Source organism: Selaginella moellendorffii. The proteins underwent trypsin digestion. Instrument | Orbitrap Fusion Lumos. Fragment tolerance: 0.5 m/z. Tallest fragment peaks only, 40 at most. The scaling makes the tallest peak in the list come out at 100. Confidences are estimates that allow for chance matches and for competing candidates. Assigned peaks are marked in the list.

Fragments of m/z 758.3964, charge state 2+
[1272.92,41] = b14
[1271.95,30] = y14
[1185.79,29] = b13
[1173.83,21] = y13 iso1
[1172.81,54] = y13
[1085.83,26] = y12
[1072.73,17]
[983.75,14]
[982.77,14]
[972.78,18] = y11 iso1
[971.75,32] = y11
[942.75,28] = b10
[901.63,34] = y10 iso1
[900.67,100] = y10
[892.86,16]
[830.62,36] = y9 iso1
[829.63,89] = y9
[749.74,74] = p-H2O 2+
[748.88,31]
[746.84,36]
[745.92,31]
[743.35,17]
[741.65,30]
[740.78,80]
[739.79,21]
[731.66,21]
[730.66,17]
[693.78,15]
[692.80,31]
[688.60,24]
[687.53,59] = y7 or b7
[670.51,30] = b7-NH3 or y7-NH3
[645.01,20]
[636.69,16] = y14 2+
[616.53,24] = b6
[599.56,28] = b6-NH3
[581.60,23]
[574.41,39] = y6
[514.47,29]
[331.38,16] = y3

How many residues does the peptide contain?
It has 16 residues.

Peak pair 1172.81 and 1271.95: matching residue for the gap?
The step is 99.14; valine (V) has residue mass 99.07 and matches it.

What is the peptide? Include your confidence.
LMVSNAAAALDAGSPK
Match probability: 0.99
Competing matches: none in contention

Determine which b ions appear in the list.
b6, b10, b13 and b14.

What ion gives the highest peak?
At m/z 900.67: y10, corresponding to the last 10 residues (AAALDAGSPK), charge 1+.

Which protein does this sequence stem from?
Acyl-CoA dehydrogenase (SELMODRAFT_164182, D8QMY6), residues 344 to 359 (shared; other genes: 1).

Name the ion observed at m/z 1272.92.
m/z 1272.92 is identified as b14, representing the first 14 residues (LMVSNAAAALDAGS), charge 1+.